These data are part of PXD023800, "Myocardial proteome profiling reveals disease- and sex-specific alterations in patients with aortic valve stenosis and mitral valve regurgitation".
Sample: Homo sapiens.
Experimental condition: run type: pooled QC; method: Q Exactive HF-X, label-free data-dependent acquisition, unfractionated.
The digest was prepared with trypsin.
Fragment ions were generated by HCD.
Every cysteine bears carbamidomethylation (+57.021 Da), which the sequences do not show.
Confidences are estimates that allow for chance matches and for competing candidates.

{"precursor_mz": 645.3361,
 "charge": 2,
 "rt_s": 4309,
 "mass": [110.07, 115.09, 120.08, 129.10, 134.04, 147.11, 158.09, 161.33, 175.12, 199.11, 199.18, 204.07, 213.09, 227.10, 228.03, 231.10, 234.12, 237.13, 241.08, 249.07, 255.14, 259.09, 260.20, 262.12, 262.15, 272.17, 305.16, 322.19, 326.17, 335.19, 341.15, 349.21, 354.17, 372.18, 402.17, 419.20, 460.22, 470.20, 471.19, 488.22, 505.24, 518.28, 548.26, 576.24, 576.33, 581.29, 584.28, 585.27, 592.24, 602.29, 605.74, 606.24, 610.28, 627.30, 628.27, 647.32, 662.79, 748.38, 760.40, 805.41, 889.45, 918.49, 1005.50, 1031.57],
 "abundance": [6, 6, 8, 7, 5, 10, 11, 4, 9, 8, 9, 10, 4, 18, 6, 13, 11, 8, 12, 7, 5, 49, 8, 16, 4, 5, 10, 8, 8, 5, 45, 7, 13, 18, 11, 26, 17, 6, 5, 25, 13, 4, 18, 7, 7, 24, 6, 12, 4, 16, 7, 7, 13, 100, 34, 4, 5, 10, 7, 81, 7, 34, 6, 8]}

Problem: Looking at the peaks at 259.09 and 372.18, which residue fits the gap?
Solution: Observed 113.09, residue mass 113.08, matched to leucine or isoleucine (L/I).

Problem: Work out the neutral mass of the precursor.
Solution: 1288.658 Da, calculated as (m/z − 1.00728) × 2.

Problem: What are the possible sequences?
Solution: EEIIGGDVQTTK (very high)

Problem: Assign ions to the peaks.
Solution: 129.10: y_1-18, 147.11: y_1, 231.10: a_2, 241.08: b_2-18, 259.09: b_2, 349.21: y_3, 354.17: b_3-18, 372.18: b_3, 576.33: y_5, 581.29: b_6-18, 748.38: y_7, 805.41: y_8, 918.49: y_9, 1031.57: y_10

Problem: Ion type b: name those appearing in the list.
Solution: b2 and b3.

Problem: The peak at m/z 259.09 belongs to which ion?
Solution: Identity of m/z 259.09: b_2 - the first 2 residues (EE), charge 1+.

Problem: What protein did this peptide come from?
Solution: Xin actin-binding repeat-containing protein 2 (XIRP2, A4UGR9), residues 690 to 701.